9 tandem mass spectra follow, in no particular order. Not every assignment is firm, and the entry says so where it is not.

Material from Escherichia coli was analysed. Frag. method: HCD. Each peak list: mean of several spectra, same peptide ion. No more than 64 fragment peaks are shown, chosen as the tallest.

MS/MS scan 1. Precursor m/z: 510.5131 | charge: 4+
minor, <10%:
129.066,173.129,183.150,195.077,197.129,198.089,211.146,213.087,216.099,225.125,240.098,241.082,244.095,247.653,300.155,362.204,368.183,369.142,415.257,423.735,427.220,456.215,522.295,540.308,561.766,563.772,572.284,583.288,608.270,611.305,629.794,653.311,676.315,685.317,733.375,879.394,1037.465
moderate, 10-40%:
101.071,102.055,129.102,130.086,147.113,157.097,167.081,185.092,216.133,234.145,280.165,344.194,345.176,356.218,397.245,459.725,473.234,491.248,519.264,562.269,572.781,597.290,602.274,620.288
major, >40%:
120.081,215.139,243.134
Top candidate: LELPSLQDFGALLEEQSK with a sodium ion in place of a proton (+21.982 Da); the site is not settled (prob. 0.99)
From protein: Pyruvate dehydrogenase E1 component (aceE, P0AFG8)
Peak annotations:
101.071	Imm-Q
102.055	Imm-E
120.081	Imm-F
129.066	int(GA)
129.102	y1-H2O
130.086	y1-NH3
147.113	y1
157.097	int(PS-CO)
167.081	int(PS-H2O)
183.150	int(LP-CO)
185.092	int(PS)
198.089	int(QS-H2O)
211.146	int(LP)
215.139	a2
216.099	int(QS)
216.133	y2-H2O
225.125	b2-H2O
234.145	y2
243.134	b2
344.194	y3-H2O
345.176	y3-NH3
356.218	b3
362.204	y3
423.735	y7 2+
427.220	int(ELPS)
473.234	y4-H2O
491.248	y4
522.295	b5-H2O
540.308	b5
602.274	y5-H2O
620.288	y5
629.794	y11 2+
685.317	y12-NH3 2+
733.375	y6

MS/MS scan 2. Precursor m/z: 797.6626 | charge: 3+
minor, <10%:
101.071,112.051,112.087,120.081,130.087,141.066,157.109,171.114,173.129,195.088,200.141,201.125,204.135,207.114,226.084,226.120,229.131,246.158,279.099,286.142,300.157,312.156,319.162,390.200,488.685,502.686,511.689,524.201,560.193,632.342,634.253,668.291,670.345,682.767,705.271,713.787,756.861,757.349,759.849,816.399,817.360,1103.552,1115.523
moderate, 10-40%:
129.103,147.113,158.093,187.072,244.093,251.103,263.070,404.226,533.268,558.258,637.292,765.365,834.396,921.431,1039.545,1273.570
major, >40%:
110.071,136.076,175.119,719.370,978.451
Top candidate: ADYADSLTENGTHGSDSVESAAR with a potassium ion in place of a proton (+37.956 Da) (unlocalised) (prob. 0.99)
From protein: Nucleoside diphosphate kinase (ndk, P0A763)
Peak annotations:
110.071	Imm-H
112.087	Imm-R-NH3
136.076	Imm-Y
157.109	y1-H2O
158.093	y1-NH3
173.129	int(SL-CO)
175.119	y1
187.072	b2
195.088	int(HG)
201.125	int(SL)
229.131	y2-NH3
246.158	y2
251.103	int(DY-CO)
279.099	int(DY)
404.226	y4
533.268	y5
558.258	y11 2+
632.342	y6
637.292	y13 2+
719.370	y7
834.396	y8
921.431	y9
978.451	y10
1273.570	y13

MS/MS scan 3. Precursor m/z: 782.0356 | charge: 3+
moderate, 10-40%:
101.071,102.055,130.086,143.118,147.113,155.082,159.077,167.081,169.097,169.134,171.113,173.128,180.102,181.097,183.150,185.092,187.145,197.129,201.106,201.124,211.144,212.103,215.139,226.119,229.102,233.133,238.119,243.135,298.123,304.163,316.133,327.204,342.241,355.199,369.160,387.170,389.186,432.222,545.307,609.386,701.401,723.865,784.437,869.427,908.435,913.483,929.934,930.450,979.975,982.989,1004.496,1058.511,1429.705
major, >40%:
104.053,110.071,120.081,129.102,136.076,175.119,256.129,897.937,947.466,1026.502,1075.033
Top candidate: MPSAVGYQPTLAEEM[Oxidation]GVLQER with a sodium ion in place of a proton (+21.982 Da); the site is not settled (prob. 0.90)
From protein: ATP synthase subunit beta (atpD, P0ABB4)
Peak annotations:
101.071	Imm-Q
102.055	Imm-E
104.053	Imm-M
136.076	Imm-Y
175.119	y1
201.106	a2
229.102	b2
238.119	int(PSA-H2O)
256.129	int(PSA)
298.123	b3-H2O
304.163	y2
316.133	b3
355.199	int(PSAV)
369.160	b4-H2O
387.170	b4
389.186	int(YQP)
432.222	y3
545.307	y4
701.401	y6
784.437	y7-CH4SO
897.937	y16-CH4SO 2+
929.934	y16 2+
930.450	y16 2+ iso1
1026.502	y19-CH4SO 2+
1058.511	y19 2+

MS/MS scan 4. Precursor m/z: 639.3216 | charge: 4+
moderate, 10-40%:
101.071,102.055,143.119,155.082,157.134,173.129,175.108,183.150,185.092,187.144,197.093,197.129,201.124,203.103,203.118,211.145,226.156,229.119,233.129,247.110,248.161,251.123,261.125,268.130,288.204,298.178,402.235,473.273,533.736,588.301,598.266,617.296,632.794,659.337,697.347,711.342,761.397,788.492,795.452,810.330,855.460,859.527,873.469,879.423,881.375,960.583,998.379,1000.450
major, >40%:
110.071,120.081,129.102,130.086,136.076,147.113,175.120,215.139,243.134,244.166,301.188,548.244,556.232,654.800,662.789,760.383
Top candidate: IELSSAQQTDVNLPYITADATGPK with a sodium ion in place of a proton (+21.982 Da); the site is not settled (prob. 0.90)
From protein: Chaperone protein DnaK (dnaK, P0A6Y8)
Peak annotations:
101.071	Imm-Q
129.102	y1-H2O
130.086	y1-NH3
136.076	Imm-Y
147.113	y1
226.156	y2-H2O
244.166	y2
301.188	y3
402.235	y4
473.273	y5
588.301	y6
659.337	y7
760.383	y8
761.397	y8 iso1
855.460	y9-H2O
873.469	y9
879.423	b8

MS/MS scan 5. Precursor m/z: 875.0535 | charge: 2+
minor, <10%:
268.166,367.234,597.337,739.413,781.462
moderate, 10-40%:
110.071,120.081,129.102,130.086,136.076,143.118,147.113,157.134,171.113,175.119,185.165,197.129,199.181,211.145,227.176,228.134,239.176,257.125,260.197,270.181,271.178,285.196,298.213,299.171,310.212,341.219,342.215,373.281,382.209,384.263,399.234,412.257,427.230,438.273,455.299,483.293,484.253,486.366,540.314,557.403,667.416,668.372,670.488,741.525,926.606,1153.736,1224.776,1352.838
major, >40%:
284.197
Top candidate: [Methyl]-VAVLGAAGGIGQALALLLK (prob. 0.99)
Bonds covered: 12 of 18 | From protein: Malate dehydrogenase (mdh, P61889)
Peak annotations:
129.102	y1-H2O
130.086	y1-NH3
143.118	int(AV-CO)
147.113	y1
157.134	a2
171.113	int(AV)
199.181	int(LL-CO)
227.176	int(LL)
228.134	int(GGI)
257.125	int(GQA)
260.197	y2
270.181	int(VLG)
284.197	b3
285.196	b3 iso1
298.213	int(LAL)
299.171	int(IGQ)
341.219	int(AVLG)
373.281	y3
486.366	y4
557.403	y5
670.488	y6
741.525	y7
926.606	y9
1153.736	y12
1224.776	y13
1352.838	y15

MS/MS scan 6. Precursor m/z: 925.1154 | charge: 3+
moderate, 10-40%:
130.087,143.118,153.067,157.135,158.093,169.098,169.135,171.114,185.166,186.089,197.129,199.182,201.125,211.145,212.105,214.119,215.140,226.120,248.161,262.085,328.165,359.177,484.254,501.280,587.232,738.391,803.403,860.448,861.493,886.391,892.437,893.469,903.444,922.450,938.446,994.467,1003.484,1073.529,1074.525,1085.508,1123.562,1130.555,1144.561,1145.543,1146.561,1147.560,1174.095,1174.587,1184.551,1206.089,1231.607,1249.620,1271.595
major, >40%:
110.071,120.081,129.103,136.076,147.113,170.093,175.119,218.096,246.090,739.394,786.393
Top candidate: NMIT[Formyl]GAAQM[Oxidation]DGAILVVAATDGPMPQTR (prob. 0.65); else NMITGAAQM[Oxidation]DGAILVVAAT[Formyl]DGPMPQTR (prob. 0.15); else NM[Oxidation]ITGAAQMDGAILVVAAT[Formyl]DGPMPQTR (prob. 0.05); else other (prob. 0.15)
Peak annotations (top candidate):
158.093	y1-NH3
175.119	y1
218.096	a2
246.090	b2
328.165	int(GAAQ)
359.177	b3
484.254	y4-NH3
501.280	y4
786.393	y7
1073.529	y10
1144.561	y11

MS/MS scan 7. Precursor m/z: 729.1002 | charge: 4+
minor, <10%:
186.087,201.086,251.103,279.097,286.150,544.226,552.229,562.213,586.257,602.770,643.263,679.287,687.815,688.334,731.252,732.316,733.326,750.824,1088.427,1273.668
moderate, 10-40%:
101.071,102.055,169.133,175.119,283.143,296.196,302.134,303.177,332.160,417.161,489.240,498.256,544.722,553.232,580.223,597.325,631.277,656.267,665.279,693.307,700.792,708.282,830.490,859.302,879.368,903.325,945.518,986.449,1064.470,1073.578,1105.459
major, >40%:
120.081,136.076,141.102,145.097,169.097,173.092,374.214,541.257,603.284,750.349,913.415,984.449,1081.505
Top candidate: TAEDYLGEPVTE[Carboxy]AVITVPAYFNDAQR (prob. 0.90); else TAEDYLGE[Carboxy]PVTEAVITVPAYFNDAQR (prob. 0.05)
Bonds covered: 14 of 25 | From protein: Chaperone protein DnaK (dnaK, P0A6Y8)
Peak annotations (top candidate):
101.071	Imm-Q
102.055	Imm-E
120.081	Imm-F
136.076	Imm-Y
141.102	int(PA-CO)
145.097	a2
169.097	int(PA)
173.092	b2
175.119	y1
201.086	int(AE)
251.103	int(DY-CO)
279.097	int(DY)
286.150	y2-NH3
302.134	b3
303.177	y2
332.160	int(PAY)
374.214	y3
417.161	b4
489.240	y4
541.257	y9 2+
552.229	a5
562.213	b5-H2O
580.223	b5
586.257	y5-NH3
603.284	y5
693.307	b6
732.316	b7-H2O
733.326	y6-NH3
879.368	b8
913.415	y7
984.449	y8
1064.470	y9-NH3
1081.505	y9

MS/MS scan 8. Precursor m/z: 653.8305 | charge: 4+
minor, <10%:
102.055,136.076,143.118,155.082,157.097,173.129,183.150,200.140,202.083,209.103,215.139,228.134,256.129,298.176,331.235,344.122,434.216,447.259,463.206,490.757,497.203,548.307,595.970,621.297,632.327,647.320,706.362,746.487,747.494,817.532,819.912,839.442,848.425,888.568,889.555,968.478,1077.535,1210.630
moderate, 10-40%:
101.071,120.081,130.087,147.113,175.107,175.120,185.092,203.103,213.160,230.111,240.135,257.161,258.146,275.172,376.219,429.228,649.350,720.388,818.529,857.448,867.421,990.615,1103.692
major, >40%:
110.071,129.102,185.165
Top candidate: VINDNFGIIEGLM[Oxidation]TTVHATTATQK, carrying a sodium ion in place of a proton (+21.982 Da) at an undetermined site (prob. 0.90)
From protein: Glyceraldehyde-3-phosphate dehydrogenase A (gapA, P0A9B2)
Peak annotations:
101.071	Imm-Q
110.071	Imm-H
120.081	Imm-F
129.102	y1-H2O
130.087	y1-NH3
147.113	y1
175.107	int(TT-CO)
185.092	int(TT-H2O)
185.165	a2
200.140	int(IN-CO)
203.103	int(TT)
209.103	int(HA)
213.160	b2
228.134	int(IN)
230.111	int(TQ)
257.161	y2-H2O
258.146	y2-NH3
275.172	y2
344.122	int(NDN)
376.219	y3
429.228	y8 2+
447.259	y4
548.307	y5
632.327	y6-NH3
649.350	y6
720.388	y7
839.442	y8-H2O
857.448	y8
1077.535	y20-NH3 2+

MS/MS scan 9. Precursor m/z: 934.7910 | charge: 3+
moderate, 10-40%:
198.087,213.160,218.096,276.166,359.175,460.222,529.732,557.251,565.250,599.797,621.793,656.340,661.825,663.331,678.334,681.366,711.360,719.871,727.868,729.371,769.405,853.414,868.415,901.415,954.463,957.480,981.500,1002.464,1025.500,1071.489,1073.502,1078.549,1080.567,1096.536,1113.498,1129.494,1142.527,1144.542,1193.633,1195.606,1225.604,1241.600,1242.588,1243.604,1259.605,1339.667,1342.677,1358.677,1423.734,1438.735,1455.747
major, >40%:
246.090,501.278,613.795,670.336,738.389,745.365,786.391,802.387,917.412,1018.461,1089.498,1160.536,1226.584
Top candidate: NMITGAAQM[Carbamidomethyl]DGAILVVAATDGPM[Oxidation]PQTR (prob. 0.95); else NMITGAAQMD[Carbamidomethyl]GAILVVAATDGPM[Oxidation]PQTR (prob. 0.05)
Bonds covered: 13 of 26
Peak annotations (top candidate):
213.160	int(LV)
218.096	a2
246.090	b2
276.166	y2
359.175	b3
460.222	b4
501.278	y4
621.793	y12-NH3 2+
681.366	y6-CH4SO
727.868	y14-NH3 2+
738.389	y7-CH4SO
745.365	y6
802.387	y7
853.414	y8-CH4SO
917.412	y8
954.463	y9-CH4SO
1018.461	y9
1025.500	y10-CH4SO
1071.489	y10-H2O
1089.498	y10
1096.536	y11-CH4SO
1142.527	y11-H2O
1160.536	y11
1195.606	y12-CH4SO
1241.600	y12-H2O
1242.588	y12-NH3
1259.605	y12
1358.677	y13